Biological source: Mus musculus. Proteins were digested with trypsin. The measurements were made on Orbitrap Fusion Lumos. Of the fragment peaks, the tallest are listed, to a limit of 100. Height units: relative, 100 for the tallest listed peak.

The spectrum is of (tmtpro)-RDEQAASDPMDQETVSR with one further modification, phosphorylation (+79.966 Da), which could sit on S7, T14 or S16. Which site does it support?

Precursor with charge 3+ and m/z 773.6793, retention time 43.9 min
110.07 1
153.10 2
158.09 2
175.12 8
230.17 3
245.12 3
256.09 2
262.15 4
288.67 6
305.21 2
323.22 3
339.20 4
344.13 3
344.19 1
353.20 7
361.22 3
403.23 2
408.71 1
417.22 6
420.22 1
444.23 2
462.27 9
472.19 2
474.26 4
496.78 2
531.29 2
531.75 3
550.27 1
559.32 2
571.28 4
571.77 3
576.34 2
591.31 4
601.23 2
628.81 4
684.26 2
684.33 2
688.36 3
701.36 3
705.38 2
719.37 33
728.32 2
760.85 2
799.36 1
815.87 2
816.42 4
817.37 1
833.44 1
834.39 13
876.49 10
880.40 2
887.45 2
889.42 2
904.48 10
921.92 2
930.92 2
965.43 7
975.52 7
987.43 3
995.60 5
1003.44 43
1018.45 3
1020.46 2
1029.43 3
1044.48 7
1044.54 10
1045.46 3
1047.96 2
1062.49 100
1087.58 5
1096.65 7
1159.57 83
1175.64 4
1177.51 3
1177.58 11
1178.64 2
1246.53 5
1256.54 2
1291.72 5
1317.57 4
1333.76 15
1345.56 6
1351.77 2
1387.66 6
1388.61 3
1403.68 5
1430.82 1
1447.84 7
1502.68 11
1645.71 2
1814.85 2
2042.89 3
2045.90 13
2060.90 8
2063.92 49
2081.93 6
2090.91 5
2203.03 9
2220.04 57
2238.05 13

What is seen for y6 at 719.37, y7 at 834.39 and y9 at 1062.49 fits S7 and does not fit T14. The fragment evidence, y6 at 719.37, y7 at 834.39 and y9 at 1062.49, agrees with S7 but not with S16. The position is S7, as in (tmtpro)-RDEQAAS(ph)DPMDQETVSR.

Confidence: 0.99
Peaks accounted for:
  1062.49 y9
  1159.57 b8-H3PO4
  719.37 y6
  834.39 y7
  1502.68 b11-H3PO4
  904.48 b5
  1044.54 b7-H3PO4
  876.49 a5
  462.27 y4
  175.12 y1
  975.52 b6
  965.43 y8
  1044.48 y9-H2O
  353.20 b3 2+
  417.22 b4 2+
  288.67 b2 2+
  1387.66 b10-H3PO4
  1246.53 y11-H3PO4
  591.31 y5
  628.81 b9-H3PO4 2+
  1317.57 y12-H3PO4
  262.15 y2
  816.42 b4-NH3
  1388.61 y13-H3PO4
  1045.46 y9-NH3
  701.36 y6-H2O
  245.12 y2-NH3
  531.75 y9 2+
  688.36 b3-NH3
  361.22 y3
  344.13 int(DPM)
  1177.51 y10
  601.23 int(PMDQE)
  559.32 b2-NH3
  705.38 b3
  880.40 b13-H3PO4 2+
  815.87 b12-H3PO4 2+
  887.45 b5-NH3
  444.23 b5-NH3 2+
  576.34 b2
  158.09 y1-NH3
  1645.71 y15-H3PO4
  930.92 b14-H3PO4 2+
  305.21 tag ion
  472.19 int(PMDQ)
  833.44 b4
  408.71 b4-NH3 2+
  344.19 y3-NH3
  817.37 y7-NH3